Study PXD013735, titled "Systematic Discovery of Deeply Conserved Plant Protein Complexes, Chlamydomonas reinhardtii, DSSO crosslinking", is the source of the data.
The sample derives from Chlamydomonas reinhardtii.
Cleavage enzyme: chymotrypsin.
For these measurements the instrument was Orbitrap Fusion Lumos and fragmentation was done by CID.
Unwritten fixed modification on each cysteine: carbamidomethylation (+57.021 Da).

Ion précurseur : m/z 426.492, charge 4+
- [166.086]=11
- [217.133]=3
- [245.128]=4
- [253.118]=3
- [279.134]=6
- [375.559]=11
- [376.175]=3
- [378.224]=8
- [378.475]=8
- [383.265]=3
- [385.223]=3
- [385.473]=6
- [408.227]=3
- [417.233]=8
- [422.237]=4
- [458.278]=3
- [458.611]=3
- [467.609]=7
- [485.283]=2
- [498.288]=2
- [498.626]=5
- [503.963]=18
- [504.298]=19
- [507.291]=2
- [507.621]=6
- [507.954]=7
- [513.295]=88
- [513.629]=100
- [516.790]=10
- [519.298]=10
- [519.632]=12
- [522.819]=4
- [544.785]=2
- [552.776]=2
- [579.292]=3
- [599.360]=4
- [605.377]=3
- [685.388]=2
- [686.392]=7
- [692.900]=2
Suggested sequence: unidentified
Measured neutral mass: 1701.939 Da